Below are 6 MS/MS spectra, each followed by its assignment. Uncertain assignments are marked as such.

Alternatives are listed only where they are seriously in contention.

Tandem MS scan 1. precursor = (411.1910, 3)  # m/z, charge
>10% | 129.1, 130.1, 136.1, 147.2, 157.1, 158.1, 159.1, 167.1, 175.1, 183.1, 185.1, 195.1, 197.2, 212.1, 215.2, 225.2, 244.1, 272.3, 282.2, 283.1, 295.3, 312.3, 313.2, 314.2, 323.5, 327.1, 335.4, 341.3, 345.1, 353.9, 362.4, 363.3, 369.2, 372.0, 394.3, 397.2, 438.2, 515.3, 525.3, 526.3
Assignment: IPNANVSGS[Phospho]HR
Assignment confidence: 50%
Competing matches: IPNANVS[Phospho]GSHR [25%]; KPDNQS[Phospho]LGHR [5%]; something unlisted [20%]
Precursor neutral mass: 1230.551 Da
Peak identities (first sequence): [(175.1, "y1"), (438.2, "y4-H3PO4"), (183.1, "a2"), (157.1, "y1-H2O or y2²⁺"), (312.3, "y2 or y5²⁺")]

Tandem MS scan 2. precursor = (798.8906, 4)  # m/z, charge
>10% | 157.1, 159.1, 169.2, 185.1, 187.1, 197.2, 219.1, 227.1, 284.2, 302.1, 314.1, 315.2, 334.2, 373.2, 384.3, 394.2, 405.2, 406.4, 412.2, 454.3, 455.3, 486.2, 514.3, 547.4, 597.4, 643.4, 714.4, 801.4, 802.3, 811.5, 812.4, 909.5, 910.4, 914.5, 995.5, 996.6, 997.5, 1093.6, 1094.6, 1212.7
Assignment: no confident match
Precursor neutral mass: 3191.533 Da

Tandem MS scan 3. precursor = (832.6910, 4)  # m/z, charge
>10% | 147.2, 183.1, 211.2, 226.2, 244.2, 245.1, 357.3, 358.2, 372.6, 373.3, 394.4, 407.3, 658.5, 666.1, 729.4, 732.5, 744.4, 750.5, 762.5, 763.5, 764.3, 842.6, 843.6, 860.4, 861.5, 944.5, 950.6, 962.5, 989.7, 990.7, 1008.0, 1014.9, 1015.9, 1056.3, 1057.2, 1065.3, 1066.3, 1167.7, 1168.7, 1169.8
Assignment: unassigned
Precursor neutral mass: 3326.735 Da

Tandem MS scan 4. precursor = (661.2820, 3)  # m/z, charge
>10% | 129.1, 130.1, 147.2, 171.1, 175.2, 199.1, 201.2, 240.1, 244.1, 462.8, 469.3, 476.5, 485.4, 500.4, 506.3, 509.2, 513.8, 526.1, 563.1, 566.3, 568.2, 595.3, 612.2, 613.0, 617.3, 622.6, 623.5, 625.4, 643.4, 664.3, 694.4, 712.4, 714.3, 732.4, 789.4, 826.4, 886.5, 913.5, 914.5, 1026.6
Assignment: unidentified
Precursor neutral mass: 1980.824 Da

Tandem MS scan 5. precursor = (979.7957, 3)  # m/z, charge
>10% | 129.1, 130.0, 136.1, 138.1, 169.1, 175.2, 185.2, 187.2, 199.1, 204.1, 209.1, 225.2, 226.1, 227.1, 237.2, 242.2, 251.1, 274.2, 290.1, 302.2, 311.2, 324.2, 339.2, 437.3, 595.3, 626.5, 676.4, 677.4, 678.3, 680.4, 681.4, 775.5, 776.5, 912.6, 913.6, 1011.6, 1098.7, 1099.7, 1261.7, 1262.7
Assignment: LQPFHS[Phospho]TELEDDAIYSVHVPAGLYR
Assignment confidence: 65%
Competing matches: LQPFHST[Phospho]ELEDDAIYSVHVPAGLYR [30%]
The doubt is over which residue is modified.
From protein: ARF GTPase-activating protein GIT1 (Git1, Q68FF6)
Residues: 540-564
Organism: Mus musculus
Precursor neutral mass: 2936.365 Da
Peak identities (first sequence): [(175.2, "y1"), (226.1, "y3²⁺"), (290.1, "y5²⁺"), (676.4, "y6"), (775.5, "y7"), (912.6, "y8"), (1011.6, "y9"), (1098.7, "y10"), (1261.7, "y11"), (242.2, "b2"), (339.2, "b3"), (225.2, "b2-NH3"), (311.2, "a3"), (136.1, "imm(Y)"), (677.4, "y6 isotope"), (776.5, "y7 isotope"), (913.6, "y8 isotope"), (1099.7, "y10 isotope"), (1262.7, "y11 isotope")]

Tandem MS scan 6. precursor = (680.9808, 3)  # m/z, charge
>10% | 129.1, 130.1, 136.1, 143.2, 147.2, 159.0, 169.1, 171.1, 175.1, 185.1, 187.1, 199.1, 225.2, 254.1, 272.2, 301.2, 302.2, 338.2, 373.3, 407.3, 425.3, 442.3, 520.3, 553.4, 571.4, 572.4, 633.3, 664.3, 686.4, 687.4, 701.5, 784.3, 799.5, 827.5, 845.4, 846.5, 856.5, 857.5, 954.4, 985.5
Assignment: ISHSLYSGIEGLDES[Phospho]PTR
Assignment confidence: 99%
Share of listed intensity explained: 62%
From protein: Partitioning defective 3 homolog (Pard3, Q99NH2)
Residues: 714-731
Organism: Mus musculus
Precursor neutral mass: 2039.921 Da
Peak identities: [(175.1, "y1"), (373.3, "y3"), (187.1, "y3²⁺"), (784.3, "y6"), (954.4, "y8"), (338.2, "b3"), (425.3, "b4"), (701.5, "b6"), (845.4, "b8"), (442.3, "y4-H3PO4"), (571.4, "y5-H3PO4"), (686.4, "y6-H3PO4"), (799.5, "y7-H3PO4"), (856.5, "y8-H3PO4"), (407.3, "b4-H2O"), (520.3, "b5-H2O"), (136.1, "imm(Y)"), (572.4, "y5-H3PO4 isotope"), (687.4, "y6-H3PO4 isotope"), (846.5, "b8 isotope"), (857.5, "y8-H3PO4 isotope")]

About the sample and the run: Sample organism: Mus musculus. MS used: Orbitrap Fusion Lumos. Fragment masses are of low resolution, good to about 0.5 m/z.